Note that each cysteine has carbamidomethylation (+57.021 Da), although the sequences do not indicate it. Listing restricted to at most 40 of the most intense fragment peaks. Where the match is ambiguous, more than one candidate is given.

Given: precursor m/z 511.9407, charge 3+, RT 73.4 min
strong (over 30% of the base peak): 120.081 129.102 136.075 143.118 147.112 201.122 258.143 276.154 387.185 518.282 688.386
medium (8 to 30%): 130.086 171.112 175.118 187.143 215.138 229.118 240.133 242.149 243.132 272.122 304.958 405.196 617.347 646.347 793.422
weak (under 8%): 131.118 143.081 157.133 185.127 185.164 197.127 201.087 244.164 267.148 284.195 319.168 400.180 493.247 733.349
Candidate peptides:
1. IQAAEYGLAVLEEK (prob. 0.99)
Molecular formula: C69H112N16O23
Precursor error: -5.4 ppm
Backbone bonds with an ion: 8 of 13
Labelled peaks: 129.102 -> y1-H2O, 130.086 -> y1-NH3, 136.075 -> immonium Y, 143.081 -> internal AA, 143.118 -> internal GL-CO, 147.112 -> y1, 157.133 -> internal LA-CO, 171.112 -> internal GL, 185.127 -> internal LA, 201.087 -> internal AE, 215.138 -> internal LE-CO, 242.149 -> b2, 243.132 -> internal LE, 258.143 -> y2-H2O, 272.122 -> internal AAE, 276.154 -> y2, 284.195 -> internal LAV, 387.185 -> y3-H2O, 400.180 -> internal QAAE, 405.196 -> y3, 518.282 -> y4, 617.347 -> y5, 688.386 -> y6, 733.349 -> b7

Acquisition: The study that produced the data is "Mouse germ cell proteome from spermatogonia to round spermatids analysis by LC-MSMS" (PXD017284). organism=Mus musculus. Experimental condition: material: male germ cells; fraction: fraction 1. The proteins underwent trypsin digestion. Fragmentation by HCD; spectra measured on Q Exactive HF.